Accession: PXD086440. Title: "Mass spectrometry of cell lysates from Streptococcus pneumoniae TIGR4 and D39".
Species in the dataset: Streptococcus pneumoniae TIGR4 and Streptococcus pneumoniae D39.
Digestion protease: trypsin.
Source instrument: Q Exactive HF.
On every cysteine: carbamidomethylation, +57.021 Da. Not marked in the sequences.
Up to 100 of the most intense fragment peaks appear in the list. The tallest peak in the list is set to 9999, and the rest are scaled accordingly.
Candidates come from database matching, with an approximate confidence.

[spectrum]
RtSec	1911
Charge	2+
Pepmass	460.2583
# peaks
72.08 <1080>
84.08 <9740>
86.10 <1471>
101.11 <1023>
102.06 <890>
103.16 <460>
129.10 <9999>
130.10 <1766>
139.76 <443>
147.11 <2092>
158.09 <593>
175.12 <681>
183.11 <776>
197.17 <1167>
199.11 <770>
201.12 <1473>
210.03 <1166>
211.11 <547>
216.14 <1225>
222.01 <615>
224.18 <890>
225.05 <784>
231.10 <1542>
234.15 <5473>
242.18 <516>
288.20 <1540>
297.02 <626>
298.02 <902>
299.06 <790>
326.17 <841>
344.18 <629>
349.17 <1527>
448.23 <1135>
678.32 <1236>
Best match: KLTEVDSK
ID confidence: confident
Modified residues: none
Mass error: -0.2 ppm
Matched intensity: 67%
Backbone bonds with an ion: 5 of 7
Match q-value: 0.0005
Protein match: Pneumococcal surface protein A (pspA, A0A0H2UMZ8)
Stretches of unproven order: K1-L2, T3-E4
Assigned peaks: 147.11 is y1 +K; 234.15 is y2 +S; 349.17 is y3 +D; 448.23 is y4 +V; 678.32 is y6 +TE; 242.18 is b2 +KL; 129.10 is y1-H2O; 216.14 is y2-H2O; 224.18 is b2-H2O; 101.11 is a1; 344.18 is int LTE; 72.08 is immonium V; 84.08 is immonium K-NH3; 86.10 is immonium L/I